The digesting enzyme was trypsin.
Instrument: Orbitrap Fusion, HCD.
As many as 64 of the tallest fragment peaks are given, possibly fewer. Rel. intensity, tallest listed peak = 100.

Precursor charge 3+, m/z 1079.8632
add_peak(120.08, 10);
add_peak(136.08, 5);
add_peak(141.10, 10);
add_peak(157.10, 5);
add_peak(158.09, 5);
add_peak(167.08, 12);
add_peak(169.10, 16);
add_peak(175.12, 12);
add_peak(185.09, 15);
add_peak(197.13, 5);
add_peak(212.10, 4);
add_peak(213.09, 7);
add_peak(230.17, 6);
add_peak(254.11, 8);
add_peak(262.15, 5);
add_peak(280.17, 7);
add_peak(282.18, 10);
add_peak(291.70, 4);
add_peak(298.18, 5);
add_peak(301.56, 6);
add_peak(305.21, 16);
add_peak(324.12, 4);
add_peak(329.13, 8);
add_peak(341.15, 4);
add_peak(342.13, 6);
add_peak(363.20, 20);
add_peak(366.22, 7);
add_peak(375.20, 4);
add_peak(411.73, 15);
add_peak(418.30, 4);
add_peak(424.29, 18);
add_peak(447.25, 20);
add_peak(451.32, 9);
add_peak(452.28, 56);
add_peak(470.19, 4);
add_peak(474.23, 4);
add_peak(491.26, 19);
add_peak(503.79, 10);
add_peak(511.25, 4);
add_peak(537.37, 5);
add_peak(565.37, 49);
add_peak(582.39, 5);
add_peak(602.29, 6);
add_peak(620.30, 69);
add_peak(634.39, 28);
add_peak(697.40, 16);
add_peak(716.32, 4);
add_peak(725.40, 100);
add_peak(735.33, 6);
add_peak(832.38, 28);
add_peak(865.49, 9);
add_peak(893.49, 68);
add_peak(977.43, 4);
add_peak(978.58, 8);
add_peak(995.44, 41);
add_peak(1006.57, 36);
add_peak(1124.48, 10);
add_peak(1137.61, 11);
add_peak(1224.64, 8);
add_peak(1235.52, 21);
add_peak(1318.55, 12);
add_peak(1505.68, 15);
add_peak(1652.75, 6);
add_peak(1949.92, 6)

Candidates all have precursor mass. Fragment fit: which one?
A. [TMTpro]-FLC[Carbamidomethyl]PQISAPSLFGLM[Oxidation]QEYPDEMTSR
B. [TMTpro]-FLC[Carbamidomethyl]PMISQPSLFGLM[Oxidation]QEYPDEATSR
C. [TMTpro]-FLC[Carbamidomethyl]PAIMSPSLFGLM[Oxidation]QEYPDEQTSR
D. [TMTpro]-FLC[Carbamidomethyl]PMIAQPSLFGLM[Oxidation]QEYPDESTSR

(C)

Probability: 99%
Identified fragments: 120.08 immonium F, 136.08 immonium Y, 141.10 PA-CO internal, 157.10 SP-CO internal, 158.09 y1-NH3, 167.08 SP-H2O internal, 169.10 PA internal, 175.12 y1, 185.09 SP internal, 213.09 PD internal, 262.15 y2, 280.17 PSL-H2O internal, 282.18 PAI internal, 298.18 PSL internal, 305.21 whole tag, 324.12 PDE-H2O internal, 329.13 C[Carbamidomethyl]PA internal, 342.13 PDE internal, 363.20 y3, 424.29 a1, 452.28 b1, 470.19 PDEQ internal, 474.23 y4-NH3, 491.26 y4, 537.37 a2, 565.37 b2, 602.29 y5-H2O, 620.30 y5, 697.40 a3, 725.40 b3, 735.33 y6, 832.38 y7, 865.49 a5, 893.49 b5, 977.43 y8-H2O, 978.58 a6, 995.44 y8, 1006.57 b6, 1124.48 y9, 1137.61 b7, 1224.64 b8, 1235.52 y10-NH3, 1505.68 y13-CH4SO, 1652.75 y14-CH4SO, 1949.92 y17-CH4SO